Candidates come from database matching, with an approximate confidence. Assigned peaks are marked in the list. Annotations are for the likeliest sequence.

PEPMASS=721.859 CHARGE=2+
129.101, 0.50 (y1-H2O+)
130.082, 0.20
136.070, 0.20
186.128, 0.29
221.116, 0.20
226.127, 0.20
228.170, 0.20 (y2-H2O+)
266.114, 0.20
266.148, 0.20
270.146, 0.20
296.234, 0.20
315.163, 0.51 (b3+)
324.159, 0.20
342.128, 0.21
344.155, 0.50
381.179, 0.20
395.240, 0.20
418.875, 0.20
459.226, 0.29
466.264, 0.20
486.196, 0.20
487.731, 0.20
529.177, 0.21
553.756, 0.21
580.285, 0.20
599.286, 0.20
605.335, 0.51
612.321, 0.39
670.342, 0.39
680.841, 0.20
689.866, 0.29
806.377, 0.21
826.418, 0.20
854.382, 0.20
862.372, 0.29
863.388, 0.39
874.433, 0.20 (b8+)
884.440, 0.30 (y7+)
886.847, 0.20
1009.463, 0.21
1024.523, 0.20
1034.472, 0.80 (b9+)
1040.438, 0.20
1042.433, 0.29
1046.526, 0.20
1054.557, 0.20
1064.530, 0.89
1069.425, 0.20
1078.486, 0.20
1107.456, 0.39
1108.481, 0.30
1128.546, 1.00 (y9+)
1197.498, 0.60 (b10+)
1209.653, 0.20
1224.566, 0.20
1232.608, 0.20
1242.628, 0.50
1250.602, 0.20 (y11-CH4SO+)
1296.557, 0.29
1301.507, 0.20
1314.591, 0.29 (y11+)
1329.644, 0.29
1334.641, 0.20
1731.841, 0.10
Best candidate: KGEPM[+15.9949]TLTC[+57.0215]YVK (confidence 90%)
PTMs: oxidation on M5 and carbamidomethylation on C9; Formula: C62H103N15O20S2; Share of listed intensity explained: 25%; Bonds covered: 6 of 11; Measured neutral mass: 1441.703 Da

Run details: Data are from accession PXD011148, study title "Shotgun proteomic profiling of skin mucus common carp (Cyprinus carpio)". Sampled organism(s): Cyprinus carpio. Sample conditions: material: skin mucus; treatment: Ichthyophthirius multifiliis exposure by cohabitation; time: 1 day post-exposure; group: exposed 1 day. The proteins had been digested by trypsin. The instrument was TripleTOF 5600.